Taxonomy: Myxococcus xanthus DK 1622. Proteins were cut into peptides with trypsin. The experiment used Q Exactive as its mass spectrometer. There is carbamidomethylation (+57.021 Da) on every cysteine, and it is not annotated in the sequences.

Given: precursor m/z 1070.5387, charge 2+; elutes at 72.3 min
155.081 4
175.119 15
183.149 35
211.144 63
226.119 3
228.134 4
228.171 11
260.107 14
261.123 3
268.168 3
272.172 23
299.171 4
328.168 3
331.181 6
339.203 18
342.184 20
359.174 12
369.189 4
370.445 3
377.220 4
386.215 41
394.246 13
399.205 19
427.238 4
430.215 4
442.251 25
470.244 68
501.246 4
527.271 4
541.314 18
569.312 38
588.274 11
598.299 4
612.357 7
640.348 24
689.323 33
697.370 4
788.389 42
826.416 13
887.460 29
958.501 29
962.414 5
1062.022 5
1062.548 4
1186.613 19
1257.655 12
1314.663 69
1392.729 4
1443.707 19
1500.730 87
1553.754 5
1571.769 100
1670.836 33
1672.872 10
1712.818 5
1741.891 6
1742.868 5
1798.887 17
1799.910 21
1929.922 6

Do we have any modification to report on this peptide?
None.

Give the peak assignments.
175.12 (y(1)) | 183.15 (a(2)) | 211.14 (b(2)) | 228.13 (internal GAV) | 260.11 (internal MGA) | 272.17 (y(2)) | 299.17 (internal GAVA) | 342.18 (b(3)) | 359.17 (internal MGAV) | 369.19 (y(3)-17) | 386.22 (y(3)) | 399.21 (b(4)) | 442.25 (a(5)) | 470.24 (b(5)) | 501.25 (y(4)) | 541.31 (a(6)) | 569.31 (b(6)) | 588.27 (y(5)) | 612.36 (a(7)) | 640.35 (b(7)) | 689.32 (y(6)) | 697.37 (b(8)) | 788.39 (y(7)) | 826.42 (b(9)) | 887.46 (y(8)) | 958.50 (y(9)) | 1062.02 (precursor-17^2) | 1186.61 (y(11)) | 1257.66 (y(12)) | 1314.66 (y(13)) | 1443.71 (y(14)) | 1500.73 (y(15)) | 1553.75 (y(16)-18) | 1571.77 (y(16)) | 1670.84 (y(17)) | 1798.89 (y(19)) | 1929.92 (y(20))

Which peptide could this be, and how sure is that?
PLMGAVAGEGADLAVVTSDNPR
Probability correct: 99%
Lower-ranked matches: none in contention